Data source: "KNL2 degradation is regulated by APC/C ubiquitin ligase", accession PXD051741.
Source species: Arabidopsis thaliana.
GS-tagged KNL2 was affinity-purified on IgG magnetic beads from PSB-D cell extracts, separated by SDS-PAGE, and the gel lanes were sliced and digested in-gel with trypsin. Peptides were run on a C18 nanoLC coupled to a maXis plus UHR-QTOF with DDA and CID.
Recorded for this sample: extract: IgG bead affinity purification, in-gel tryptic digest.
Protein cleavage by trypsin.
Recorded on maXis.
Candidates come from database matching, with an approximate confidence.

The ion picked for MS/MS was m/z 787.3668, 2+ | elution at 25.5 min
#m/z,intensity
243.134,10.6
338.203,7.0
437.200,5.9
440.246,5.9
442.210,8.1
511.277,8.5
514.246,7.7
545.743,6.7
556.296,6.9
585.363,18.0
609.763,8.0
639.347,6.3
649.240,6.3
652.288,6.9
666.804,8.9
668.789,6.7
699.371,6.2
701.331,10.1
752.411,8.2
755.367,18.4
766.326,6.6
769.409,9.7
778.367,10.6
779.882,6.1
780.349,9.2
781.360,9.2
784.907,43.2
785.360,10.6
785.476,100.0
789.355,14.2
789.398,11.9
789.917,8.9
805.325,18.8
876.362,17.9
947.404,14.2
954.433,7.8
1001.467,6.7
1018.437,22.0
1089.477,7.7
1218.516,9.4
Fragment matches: 805.325 is y7 | 876.362 is y8 +A | 947.404 is y9 +A | 1018.437 is y10 +A | 1089.477 is y11 +A | 1218.516 is y12 +E | 609.763 is y12++ | 243.134 is b2 +EL | 556.296 is b5 +IEA | 769.409 is b8 +AAA | 954.433 is y10-CH4SO | 755.367 is prec-CH4SO++ | 778.367 is prec-H2O++
Candidates:
1. ELIEAAAASM[Oxidation]HSGDR (confidence 99%)
Elemental formula: C63H104N20O25S
Calculated mass: 1572.7202 Da
Mass error: -0.7 ppm
Matched intensity: 31%
Backbone bonds with an ion: 7 of 14
Neutral mass: 1572.719 Da
Stretches of unproven order: E1-L2, S9-R15